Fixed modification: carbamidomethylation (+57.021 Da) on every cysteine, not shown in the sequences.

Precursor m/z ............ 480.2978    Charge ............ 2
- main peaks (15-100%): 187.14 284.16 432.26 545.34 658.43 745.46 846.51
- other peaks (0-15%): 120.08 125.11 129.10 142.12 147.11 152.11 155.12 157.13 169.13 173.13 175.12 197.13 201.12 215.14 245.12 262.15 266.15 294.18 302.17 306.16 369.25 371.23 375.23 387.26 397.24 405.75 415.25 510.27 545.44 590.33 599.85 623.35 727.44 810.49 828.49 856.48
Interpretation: LTSLIGLSR [99%]
PTMs: none
Theoretical neutral mass: 958.5811 Da
Matched intensity: 84%
Protein's organism: Trichoplusia ni
Residues whose order the peaks leave open: none
Peak assignments:
ion	m/z
SL-CO internal	173.13
y1+	175.12
a2+	187.14
b2-H2O+	197.13
SL internal	201.12
b2+	215.14
y2-NH3+	245.12
y2+	262.15
b3-H2O+	284.16
b3+	302.17
SLIG internal	371.23
y3+	375.23
b4-H2O+	397.24
b4+	415.25
y4+	432.26
y5+	545.34
y6+	658.43
y7-H2O+	727.44
y7+	745.46
y8+	846.51

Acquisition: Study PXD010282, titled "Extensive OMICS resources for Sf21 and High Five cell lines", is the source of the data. Organisms in this study: Spodoptera frugiperda and Trichoplusia ni. Experimental condition: strain: High Five; material: cells; extract: tryptic peptides, high pH reversed-phase prefractionated; method: MaxQuant Andromeda peak list, HCD FTMS. Protease: trypsin. Multiply charged fragments may be listed at their singly charged m/z, since the data were charge-deconvoluted.